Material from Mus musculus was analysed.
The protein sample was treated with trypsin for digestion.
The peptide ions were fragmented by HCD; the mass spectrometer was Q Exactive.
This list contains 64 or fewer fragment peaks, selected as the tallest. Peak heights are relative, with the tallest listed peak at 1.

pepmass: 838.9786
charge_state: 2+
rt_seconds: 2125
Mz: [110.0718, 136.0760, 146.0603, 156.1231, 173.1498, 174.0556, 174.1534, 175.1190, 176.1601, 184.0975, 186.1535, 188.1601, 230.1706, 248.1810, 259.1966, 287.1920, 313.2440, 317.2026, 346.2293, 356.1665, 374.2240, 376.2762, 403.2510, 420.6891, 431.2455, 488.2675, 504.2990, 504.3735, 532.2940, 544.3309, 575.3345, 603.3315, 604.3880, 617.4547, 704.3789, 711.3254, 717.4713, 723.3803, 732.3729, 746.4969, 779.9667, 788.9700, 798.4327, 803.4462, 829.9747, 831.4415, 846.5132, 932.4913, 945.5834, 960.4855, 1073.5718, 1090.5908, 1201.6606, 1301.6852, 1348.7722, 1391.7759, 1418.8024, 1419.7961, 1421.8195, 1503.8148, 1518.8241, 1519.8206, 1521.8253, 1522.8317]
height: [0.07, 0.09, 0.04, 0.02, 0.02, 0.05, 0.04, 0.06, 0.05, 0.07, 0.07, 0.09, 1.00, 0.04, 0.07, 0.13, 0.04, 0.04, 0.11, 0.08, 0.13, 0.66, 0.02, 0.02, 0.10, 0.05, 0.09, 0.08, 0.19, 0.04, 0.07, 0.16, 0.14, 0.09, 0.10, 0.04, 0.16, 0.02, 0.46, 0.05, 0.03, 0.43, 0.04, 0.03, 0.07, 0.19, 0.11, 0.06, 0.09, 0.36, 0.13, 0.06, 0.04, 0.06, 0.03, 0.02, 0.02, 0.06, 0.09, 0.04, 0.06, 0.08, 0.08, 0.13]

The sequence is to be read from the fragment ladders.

Neutral precursor mass: 1675.943 Da, from m/z 838.9786 at charge 2+.

y-ion ladder, read starting at the C-terminus, from H2O plus a proton (19.018):
y1 376.2762: +357.2584 = K(+229.16)
y 604.3880: +228.1118 = a gap, perhaps D + L/I, or E + V, or M + P
y 717.4713: +113.0833 = L/I
y 846.5132: +129.0419 = E
y 945.5834: +99.0702 = V
From the last y ion to the whole peptide (MH+): 731.37 = residues not identified by this step

The b series is read from the N-terminus and starts from a proton (1.007):
b1 287.1920: +286.1847 = G with the terminal +229.16
b2 374.2240: +87.0320 = S
b3 431.2455: +57.0215 = G
b4 532.2940: +101.0485 = T
b5 603.3315: +71.0375 = A
b6 732.3729: +129.0414 = E
b7 831.4415: +99.0686 = V
b8 960.4855: +129.0440 = E
b9 1073.5718: +113.0863 = L/I
b 1301.6852: +228.1134 = a gap, perhaps D + L/I, or E + V
How far from the last b ion to MH+ minus water? 357.25 = K(+229.16)

That gives [TMT6plex]-GSGTAEVEL<228.1134>K[TMT6plex]; these steps do not settle the rest. L = Leu or Ile.

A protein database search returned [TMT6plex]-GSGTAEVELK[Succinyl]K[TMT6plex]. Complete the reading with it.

228.1134 = K[Succinyl] (calculated 228.111)
The whole peptide comes to 1675.940 Da, against 1675.943 measured.

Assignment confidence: 90%
Interpreted peaks: 230.1706 [whole tag], 259.1966 [a1], 287.1920 [b1], 346.2293 [a2], 374.2240 [b2], 376.2762 [y1], 403.2510 [a3], 431.2455 [b3], 504.2990 [a4], 532.2940 [b4], 575.3345 [a5], 603.3315 [b5], 604.3880 [y2], 704.3789 [a6], 717.4713 [y3], 732.3729 [b6], 803.4462 [a7], 829.9747 [precursor-18(2+)], 831.4415 [b7], 846.5132 [y4], 932.4913 [a8], 945.5834 [y5], 960.4855 [b8], 1073.5718 [b9], 1301.6852 [b10]